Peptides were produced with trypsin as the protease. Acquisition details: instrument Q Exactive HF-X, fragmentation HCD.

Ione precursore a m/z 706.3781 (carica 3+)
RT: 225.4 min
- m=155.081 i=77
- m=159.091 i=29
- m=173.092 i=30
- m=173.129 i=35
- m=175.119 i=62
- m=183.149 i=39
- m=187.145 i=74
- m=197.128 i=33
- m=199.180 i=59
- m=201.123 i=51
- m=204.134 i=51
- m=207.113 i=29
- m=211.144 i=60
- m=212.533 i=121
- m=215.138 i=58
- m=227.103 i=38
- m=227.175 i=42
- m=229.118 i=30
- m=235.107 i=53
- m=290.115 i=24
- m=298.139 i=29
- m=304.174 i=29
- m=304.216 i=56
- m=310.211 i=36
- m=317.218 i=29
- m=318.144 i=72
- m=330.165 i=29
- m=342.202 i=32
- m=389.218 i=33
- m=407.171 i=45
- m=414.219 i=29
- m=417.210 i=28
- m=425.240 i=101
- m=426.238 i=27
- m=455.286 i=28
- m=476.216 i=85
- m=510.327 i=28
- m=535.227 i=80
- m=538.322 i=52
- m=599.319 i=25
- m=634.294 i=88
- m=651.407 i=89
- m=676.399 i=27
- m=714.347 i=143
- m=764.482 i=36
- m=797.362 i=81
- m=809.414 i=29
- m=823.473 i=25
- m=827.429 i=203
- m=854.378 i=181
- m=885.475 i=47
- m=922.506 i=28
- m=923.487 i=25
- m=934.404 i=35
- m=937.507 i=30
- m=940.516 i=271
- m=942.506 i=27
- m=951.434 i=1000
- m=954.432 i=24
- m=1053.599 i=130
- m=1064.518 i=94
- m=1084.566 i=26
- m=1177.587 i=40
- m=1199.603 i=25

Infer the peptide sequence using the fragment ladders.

A precursor at m/z 706.3781 with charge 3+ means a neutral mass of 2116.112 Da.

The y series goes from the C-terminus, and its starting value is water plus a proton (19.018):
y1 175.119: +156.101 = R
y3 407.171: +232.052 = a gap, perhaps A + C(+58.01)
y4 535.227: +128.056 = Q
y5 634.294: +99.067 = V
y6 797.362: +163.068 = Y
y7 854.378: +57.016 = G
y8 951.434: +97.056 = P
y9 1064.518: +113.084 = L/I
y10 1177.587: +113.069 = L/I
What remains between the final y ion and the whole peptide (MH+)? 939.53 = an unread stretch

From the N-terminus, the b series, with one proton (1.007) as its origin:
b2 290.115: +289.108 = a gap, perhaps C(+58.01) + K
b? 599.319: +309.204 = an unread stretch
b? 714.347: +115.028 = D
b? 827.429: +113.082 = L/I
b? 940.516: +113.087 = L/I
b? 1053.599: +113.083 = L/I

These singly charged ions give only part of the sequence: [289.108][309.204]DLLLLPGYVQ[232.052]R. Mass does not tell L from I, so L stands for either.

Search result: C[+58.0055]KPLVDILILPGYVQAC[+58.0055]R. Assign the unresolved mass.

289.108 = C[+58.0055]K (calculated 289.110)
309.204 = PLV (calculated 309.205)
232.052 = AC[+58.0055] (calculated 232.052)
Its calculated mass is 2116.106 Da, and the precursor gives 2116.112.

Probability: 99%
Fragment ions: 155.081 int PG; 175.119 y1; 183.149 int PL-CO; 199.180 int IL-CO; 201.123 int DI-CO; 211.144 int PL; 227.175 int IL; 229.118 int DI; 290.115 b2; 310.211 int PLV; 318.144 int PGY; 342.202 int DIL; 407.171 y3; 414.219 b7++; 417.210 int PGYV; 425.240 int PLVD; 455.286 int DILI; 476.216 y8++; 535.227 y4; 538.322 int PLVDI; 599.319 b5; 634.294 y5; 651.407 int PLVDIL; 714.347 b6; 797.362 y6; 809.414 b7-H2O; 827.429 b7; 854.378 y7; 922.506 b8-H2O; 923.487 b8-NH3; 934.404 y8-NH3; 940.516 b8; 951.434 y8; 1053.599 b9; 1064.518 y9; 1177.587 y10